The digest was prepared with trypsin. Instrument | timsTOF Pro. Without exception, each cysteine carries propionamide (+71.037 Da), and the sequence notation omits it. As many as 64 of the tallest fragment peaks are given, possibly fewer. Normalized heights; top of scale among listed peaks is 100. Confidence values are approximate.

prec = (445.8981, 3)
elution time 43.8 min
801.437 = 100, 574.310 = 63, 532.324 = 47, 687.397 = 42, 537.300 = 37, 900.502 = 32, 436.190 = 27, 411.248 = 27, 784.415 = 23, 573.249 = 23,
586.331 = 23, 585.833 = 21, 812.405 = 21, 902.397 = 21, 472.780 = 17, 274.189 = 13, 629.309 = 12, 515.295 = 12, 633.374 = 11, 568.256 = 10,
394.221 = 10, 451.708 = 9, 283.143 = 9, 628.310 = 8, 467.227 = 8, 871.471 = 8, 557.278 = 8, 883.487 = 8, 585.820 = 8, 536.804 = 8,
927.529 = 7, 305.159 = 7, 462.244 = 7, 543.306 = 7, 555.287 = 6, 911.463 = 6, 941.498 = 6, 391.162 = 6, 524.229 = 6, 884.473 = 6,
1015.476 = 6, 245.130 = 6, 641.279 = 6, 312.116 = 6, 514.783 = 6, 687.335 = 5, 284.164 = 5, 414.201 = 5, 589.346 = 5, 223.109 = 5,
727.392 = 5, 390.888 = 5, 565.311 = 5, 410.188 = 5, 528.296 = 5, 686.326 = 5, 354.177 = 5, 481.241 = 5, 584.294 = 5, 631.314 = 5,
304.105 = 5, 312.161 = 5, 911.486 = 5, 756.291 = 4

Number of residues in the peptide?
It contains 12 residues.

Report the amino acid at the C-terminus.
R = arginine.

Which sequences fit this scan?
YSGGAVNLYHVR
Match confidence: 99%

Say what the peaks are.
223.109 -> a2; 274.189 -> y2; 394.221 -> y3-NH3; 411.248 -> y3; 436.190 -> b5; 514.783 -> y9++; 543.306 -> y10++; 557.278 -> y4-NH3; 574.310 -> y4; 687.397 -> y5; 784.415 -> y6-NH3; 801.437 -> y6; 883.487 -> y7-NH3; 900.502 -> y7

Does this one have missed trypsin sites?
Zero missed sites.

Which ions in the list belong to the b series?
b5.

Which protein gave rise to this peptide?
Proteasome subunit beta type-5 (PSMB5, P28074), residues 228 to 239.